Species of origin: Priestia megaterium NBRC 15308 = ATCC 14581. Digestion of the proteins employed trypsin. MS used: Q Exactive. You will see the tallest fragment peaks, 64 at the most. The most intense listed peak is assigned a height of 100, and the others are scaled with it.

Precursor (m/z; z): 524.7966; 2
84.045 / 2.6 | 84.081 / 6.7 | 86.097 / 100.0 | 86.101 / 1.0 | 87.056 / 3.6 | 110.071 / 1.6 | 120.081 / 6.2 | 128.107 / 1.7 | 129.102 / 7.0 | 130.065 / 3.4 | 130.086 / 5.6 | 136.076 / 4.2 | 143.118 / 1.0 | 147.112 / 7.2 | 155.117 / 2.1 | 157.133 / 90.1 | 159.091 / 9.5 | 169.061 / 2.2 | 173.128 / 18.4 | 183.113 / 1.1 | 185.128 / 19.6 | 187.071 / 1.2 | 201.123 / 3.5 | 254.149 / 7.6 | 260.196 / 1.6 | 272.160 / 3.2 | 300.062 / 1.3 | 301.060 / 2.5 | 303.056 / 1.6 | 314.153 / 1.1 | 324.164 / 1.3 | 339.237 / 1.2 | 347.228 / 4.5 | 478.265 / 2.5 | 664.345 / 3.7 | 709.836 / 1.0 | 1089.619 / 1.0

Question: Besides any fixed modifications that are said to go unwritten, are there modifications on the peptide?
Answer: None to report.

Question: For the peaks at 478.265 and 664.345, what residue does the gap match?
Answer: The gap equals 186.080 and corresponds to tryptophan (W), which has a residue mass of 186.079.

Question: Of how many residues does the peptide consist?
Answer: Residues: 9.

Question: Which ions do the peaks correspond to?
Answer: y(1) (147.112), y(2) (260.196), y(3) (347.228), y(4) (478.265), y(5) (664.345), b(2) (185.128), b(3) (272.160), y(1)-H2O (129.102), y(1)-NH3 (130.086), y(5)-NH3^2 (324.164), b(3)-H2O (254.149), a(2) (157.133), int. LS-CO (173.128), int. LS-H2O (183.113), int. LS (201.123), K-NH3 immonium (84.081), L/I immonium (86.097), W immonium (159.091)

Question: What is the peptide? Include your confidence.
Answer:
* ALSIWMSLK (0.99)

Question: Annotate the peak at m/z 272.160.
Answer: The peak at m/z 272.160 is b(3): the first 3 residues (ALS), charge 1+.

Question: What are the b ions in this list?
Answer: b2 and b3.

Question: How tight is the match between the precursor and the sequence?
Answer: theoretical_mz=524.7966; error=0.0 ppm.

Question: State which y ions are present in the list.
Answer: y1, y2, y3, y4 and y5.